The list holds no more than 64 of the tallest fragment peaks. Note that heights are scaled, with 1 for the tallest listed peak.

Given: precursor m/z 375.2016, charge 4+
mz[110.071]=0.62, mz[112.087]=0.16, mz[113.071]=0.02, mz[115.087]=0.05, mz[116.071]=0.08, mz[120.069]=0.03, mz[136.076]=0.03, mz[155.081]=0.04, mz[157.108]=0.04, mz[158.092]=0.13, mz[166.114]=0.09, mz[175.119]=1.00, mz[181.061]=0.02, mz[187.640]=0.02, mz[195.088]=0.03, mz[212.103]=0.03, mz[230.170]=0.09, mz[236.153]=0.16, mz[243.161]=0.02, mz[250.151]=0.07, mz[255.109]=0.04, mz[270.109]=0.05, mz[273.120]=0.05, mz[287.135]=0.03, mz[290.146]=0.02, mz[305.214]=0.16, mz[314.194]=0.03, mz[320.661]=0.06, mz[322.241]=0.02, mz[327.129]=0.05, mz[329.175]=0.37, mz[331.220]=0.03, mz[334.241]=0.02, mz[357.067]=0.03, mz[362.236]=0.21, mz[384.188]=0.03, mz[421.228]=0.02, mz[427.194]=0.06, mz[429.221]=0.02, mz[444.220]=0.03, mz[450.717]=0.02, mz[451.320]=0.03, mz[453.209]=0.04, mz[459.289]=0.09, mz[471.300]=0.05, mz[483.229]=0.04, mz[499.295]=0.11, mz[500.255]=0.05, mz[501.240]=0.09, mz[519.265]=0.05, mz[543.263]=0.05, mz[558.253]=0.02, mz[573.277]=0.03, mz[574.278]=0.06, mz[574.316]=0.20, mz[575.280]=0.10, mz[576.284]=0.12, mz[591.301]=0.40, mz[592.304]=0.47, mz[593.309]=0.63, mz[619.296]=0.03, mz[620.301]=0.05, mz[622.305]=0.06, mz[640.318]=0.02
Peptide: [+304.2071]-GHVQDPNDRR
Match confidence: 99%
Chemical formula: C55[13C]7H101N21[15N]2O20 | Matched intensity: 52% | Source protein: N-alpha-acetyltransferase 25, NatB auxiliary subunit (NAA25, Q14CX7) | Protein's organism: Homo sapiens | Order not fixed by the main ion series: Q4-D5, P6-D8
Identified fragments: imm. H at 110.071; imm. R-NH3 at 112.087; y1-H2O at 157.108; y1-NH3 at 158.092; y2(2+) at 166.114; y1 at 175.119; internal PN at 212.103; b2(2+) at 250.151; intact tag at 305.214; y2-NH3 at 314.194; y5-NH3(2+) at 320.661; internal DPN at 327.129; y5(2+) at 329.175; y2 at 331.220; a1 at 334.241; b1 at 362.236; b5(2+) at 421.228; y3-NH3 at 429.221; y7(2+) at 450.717; a2 at 471.300; internal PNDR at 483.229; b2 at 499.295; y8(2+) at 500.255; y4-NH3 at 543.263; b8-H2O(2+) at 575.280; y5-NH3 at 640.318

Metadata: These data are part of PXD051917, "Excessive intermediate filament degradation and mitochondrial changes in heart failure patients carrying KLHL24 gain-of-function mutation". The biological source of the sample is Homo sapiens. Protease used: trypsin. These are HCD spectra acquired on Orbitrap Exploris 480.